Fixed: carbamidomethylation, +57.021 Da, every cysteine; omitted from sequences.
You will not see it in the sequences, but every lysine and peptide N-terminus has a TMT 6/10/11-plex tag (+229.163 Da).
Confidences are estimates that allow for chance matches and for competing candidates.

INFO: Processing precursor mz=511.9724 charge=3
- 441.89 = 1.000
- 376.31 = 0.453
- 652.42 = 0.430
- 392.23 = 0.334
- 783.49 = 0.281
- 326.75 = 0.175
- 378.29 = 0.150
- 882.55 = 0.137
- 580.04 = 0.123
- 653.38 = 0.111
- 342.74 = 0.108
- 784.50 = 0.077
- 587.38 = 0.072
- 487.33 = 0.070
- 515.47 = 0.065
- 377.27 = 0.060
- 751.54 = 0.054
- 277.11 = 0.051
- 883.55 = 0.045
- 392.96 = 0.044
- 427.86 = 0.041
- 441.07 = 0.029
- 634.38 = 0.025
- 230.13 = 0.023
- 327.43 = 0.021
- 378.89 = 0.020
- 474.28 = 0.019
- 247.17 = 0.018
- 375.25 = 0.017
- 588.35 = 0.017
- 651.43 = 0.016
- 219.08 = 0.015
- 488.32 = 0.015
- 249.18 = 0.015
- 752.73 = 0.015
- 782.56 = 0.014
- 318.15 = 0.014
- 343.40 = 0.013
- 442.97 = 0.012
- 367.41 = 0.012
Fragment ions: 376.31 y1 | 652.42 y3 | 326.75 y3²⁺ | 751.54 y4 | 587.38 b5 | 342.74 b6²⁺ | 783.49 b7 | 392.23 b7²⁺ | 882.55 b8 | 441.89 b8²⁺ | 515.47 b9²⁺ | 580.04 b10²⁺ | 487.33 y2-H2O | 634.38 y3-H2O | 377.27 y1 13C | 488.32 y2-H2O 13C | 588.35 b5 13C | 653.38 y3 13C | 752.73 y4 13C | 784.50 b7 13C | 883.55 b8 13C
Top hit: SVGGGPVVFEK
Probability correct: 90%
Formula: C65[13C]8H118N14[15N]2O19
Explained intensity: 87%
Bond coverage: 6 of 10
Organism: Pelagomonas calceolata
Residues the ladder does not order: S1-G5

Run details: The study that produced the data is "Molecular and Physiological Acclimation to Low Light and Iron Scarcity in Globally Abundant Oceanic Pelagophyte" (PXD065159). The sample was obtained from Pelagomonas calceolata. Cell pellets lysed, proteins reduced, alkylated, trypsin digested, C18 desalted, TMT10plex labelled with pooled reference channels, five sets fractionated by high-pH C18 and analysed on an LTQ Orbitrap Velos. Experimental condition: strain: CCMP1756; material: cells; medium: Aquil synthetic seawater; mixed conditions: iron replete, deplete and resupply at high and low light, day and night, plus pooled reference; fraction: 3. Proteins were cut into peptides with trypsin. Tandem mass spectra were obtained on LTQ Orbitrap Velos by means of CID fragmentation. Fragment tolerance: 0.5 m/z.